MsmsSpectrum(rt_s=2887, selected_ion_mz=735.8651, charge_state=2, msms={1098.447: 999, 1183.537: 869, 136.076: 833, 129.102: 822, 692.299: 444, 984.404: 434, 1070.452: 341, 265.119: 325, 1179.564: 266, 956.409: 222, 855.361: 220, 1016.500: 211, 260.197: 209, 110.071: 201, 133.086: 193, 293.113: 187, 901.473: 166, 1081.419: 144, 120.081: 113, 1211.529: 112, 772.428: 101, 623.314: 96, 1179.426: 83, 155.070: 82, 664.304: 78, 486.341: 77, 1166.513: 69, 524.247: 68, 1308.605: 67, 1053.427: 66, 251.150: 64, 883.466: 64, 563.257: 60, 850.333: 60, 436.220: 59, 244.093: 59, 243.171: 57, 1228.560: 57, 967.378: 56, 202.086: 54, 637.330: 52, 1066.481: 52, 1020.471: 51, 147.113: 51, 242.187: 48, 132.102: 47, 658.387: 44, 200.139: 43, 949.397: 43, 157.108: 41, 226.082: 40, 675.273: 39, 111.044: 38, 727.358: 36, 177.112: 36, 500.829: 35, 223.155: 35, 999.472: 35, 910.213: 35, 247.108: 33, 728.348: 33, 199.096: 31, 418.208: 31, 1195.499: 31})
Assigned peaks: 1098.447 b8, 1183.537 a9, 136.076 immonium Y, 692.299 b5, 984.404 b7, 1070.452 a8, 956.409 a7, 855.361 b6, 260.197 y2, 1081.419 b8-NH3, 1211.529 b9, 664.304 a5, 563.257 b4, 243.171 y2-NH3, 967.378 b7-NH3, 242.187 y2-H2O, 132.102 y1, 675.273 b5-NH3, 727.358 parent-NH3++
Peptide: REYNEYENIKL
How sure: very strong
Mods: none
Chemical formula: C65H99N17O22
Monoisotopic mass: 1469.7151 Da
Explained intensity: 54%
Bond coverage: 7 of 10
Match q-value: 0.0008
Protein's organism: Homo sapiens
Precursor neutral mass: 1469.716 Da
Likely co-fragmented peptide: YEYDENGDRVVL (2+), giving 293.113 b2, 486.341 y4, 658.387 y6, 772.428 y7, 901.473 y8, 1016.500 y9, 1179.564 y10, 1308.605 y11

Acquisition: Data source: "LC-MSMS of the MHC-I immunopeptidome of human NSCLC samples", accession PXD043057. The sample under study is from Homo sapiens. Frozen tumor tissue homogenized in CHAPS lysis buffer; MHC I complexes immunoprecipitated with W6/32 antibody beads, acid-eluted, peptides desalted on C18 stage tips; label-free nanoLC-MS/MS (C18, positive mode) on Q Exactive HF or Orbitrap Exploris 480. Sample details: material: lung tumor tissue; clinical group: non-small cell lung carcinoma; extract: MHC class I immunoprecipitation (W6/32), eluted peptides. A protease was not used on the sample before the peptides were measured.